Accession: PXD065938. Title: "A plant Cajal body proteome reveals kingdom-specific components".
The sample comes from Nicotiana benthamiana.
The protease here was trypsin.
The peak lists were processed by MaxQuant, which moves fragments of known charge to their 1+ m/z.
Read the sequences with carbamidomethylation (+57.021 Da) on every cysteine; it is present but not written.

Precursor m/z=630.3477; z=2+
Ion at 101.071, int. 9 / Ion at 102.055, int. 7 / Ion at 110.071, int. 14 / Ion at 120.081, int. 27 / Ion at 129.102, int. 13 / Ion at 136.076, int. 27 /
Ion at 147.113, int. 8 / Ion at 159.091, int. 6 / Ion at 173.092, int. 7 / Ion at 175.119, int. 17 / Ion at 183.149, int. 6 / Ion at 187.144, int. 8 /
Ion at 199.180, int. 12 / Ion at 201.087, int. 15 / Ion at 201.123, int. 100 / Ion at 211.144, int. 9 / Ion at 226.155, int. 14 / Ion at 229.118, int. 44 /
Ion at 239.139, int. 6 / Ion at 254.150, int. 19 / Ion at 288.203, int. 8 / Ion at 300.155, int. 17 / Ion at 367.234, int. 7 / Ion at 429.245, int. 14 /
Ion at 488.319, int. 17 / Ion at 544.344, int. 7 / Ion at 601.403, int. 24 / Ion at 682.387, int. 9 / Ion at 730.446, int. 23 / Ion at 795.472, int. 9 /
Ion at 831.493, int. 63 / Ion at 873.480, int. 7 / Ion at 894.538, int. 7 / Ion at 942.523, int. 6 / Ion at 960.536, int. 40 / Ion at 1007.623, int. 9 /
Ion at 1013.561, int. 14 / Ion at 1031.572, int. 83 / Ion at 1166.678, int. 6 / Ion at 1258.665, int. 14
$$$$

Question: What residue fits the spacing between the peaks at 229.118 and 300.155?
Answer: Peak-to-peak difference 71.037; matches alanine (A), residue mass 71.037.

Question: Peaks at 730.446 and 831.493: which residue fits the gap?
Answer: It works out to 101.047, which fits threonine (T) (residue mass 101.048).

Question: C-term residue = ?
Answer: R = arginine.

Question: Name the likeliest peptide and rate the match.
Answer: DIAETEISLLR, probability 99%

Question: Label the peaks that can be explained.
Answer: 175.119 y1, 288.203 y2, 488.319 y4, 601.403 y5, 730.446 y6, 831.493 y7, 960.536 y8, 1031.572 y9, 229.118 b2, 300.155 b3, 942.523 y8-H2O, 1013.561 y9-H2O, 201.123 a2, 173.092 internal AE-CO, 201.087 internal AE, 102.055 imm. E

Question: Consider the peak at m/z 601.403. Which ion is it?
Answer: m/z 601.403 is labelled y5, which refers to the last 5 residues (ISLLR), charge 1+.

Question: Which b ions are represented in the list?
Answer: b2 and b3.

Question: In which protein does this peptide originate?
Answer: Nuclear-pore anchor (LOC104243124, A0A1U7XX72, Nicotiana sylvestris), residues 1203 to 1213; number of other genes with the same peptide: 4.

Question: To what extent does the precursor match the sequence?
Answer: The expected m/z is 630.3457, making the error +3.1 ppm.